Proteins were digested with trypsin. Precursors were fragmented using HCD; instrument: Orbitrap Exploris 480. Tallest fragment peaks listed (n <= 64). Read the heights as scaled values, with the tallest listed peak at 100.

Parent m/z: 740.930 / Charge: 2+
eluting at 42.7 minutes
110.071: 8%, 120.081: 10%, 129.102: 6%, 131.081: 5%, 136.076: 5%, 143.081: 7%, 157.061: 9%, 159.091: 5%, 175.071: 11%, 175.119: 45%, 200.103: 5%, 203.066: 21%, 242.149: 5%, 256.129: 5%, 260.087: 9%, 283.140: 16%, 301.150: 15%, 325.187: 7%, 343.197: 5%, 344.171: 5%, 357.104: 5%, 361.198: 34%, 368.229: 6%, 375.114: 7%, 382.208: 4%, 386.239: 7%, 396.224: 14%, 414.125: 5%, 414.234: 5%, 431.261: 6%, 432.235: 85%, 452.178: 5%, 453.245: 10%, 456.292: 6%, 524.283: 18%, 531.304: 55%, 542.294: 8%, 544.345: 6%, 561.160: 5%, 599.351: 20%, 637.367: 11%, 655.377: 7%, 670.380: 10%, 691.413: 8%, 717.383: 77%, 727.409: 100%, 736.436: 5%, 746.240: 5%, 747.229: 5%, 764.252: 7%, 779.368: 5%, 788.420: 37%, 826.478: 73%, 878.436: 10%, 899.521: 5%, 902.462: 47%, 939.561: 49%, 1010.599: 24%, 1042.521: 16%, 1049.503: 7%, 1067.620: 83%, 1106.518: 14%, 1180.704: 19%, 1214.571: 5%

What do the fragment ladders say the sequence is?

The precursor, m/z 740.930 with charge state 2+, has neutral mass 1479.845 Da.

y-ion ladder, read starting at the C-terminus, from H2O plus a proton (19.018):
y1 175.119: +156.101 = R
y(n) 599.351: +424.232 = residues left unassigned
y(n) 727.409: +128.058 = maybe Q, or A + G; order not shown
y(n) 826.478: +99.069 = V
y(n) 939.561: +113.083 = L/I
y(n) 1010.599: +71.038 = A
y(n) 1067.620: +57.021 = G
y(n) 1180.704: +113.084 = L/I
Beyond the last y ion, up to the whole peptide (MH+): 300.15 = residues left unassigned

In the b series, reading runs from the N-terminus and begins at a proton (1.007):
b2 143.081: +142.074 = maybe A + A
b3 200.103: +57.022 = G
b4 301.150: +101.047 = T
b5 414.234: +113.084 = L/I
b(n) 542.294: +128.060 = maybe Q, or A + G; order not shown
b(n) 655.377: +113.083 = L/I

These steps get as far as {142.074}GTLGALV{128.058}{424.232}R, leaving the gaps open. Read L as L or I.

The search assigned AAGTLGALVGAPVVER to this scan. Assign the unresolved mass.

Gap 142.074 -> AA (142.074)
Gap 128.058 -> GA (128.059)
Gap 424.232 -> PVVE (424.232)
Calculated mass 1479.841 Da; observed 1479.845 Da.

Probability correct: 0.99
Peak identities:
| m/z | ion |
|---|---|
| 143.081 | b2 |
| 175.119 | y1 |
| 200.103 | b3 |
| 242.149 | int. LGA |
| 283.140 | b4-H2O |
| 301.150 | b4 |
| 325.187 | int. VGAP |
| 343.197 | int. AGTL |
| 386.239 | a5 |
| 396.224 | b5-H2O |
| 414.234 | b5 |
| 453.245 | b6-H2O |
| 524.283 | b7-H2O |
| 542.294 | b7 |
| 599.351 | y5 |
| 637.367 | b8-H2O |
| 655.377 | b8 |
| 727.409 | y7 |
| 736.436 | b9-H2O |
| 826.478 | y8 |
| 939.561 | y9 |
| 1010.599 | y10 |
| 1067.620 | y11 |
| 1180.704 | y12 |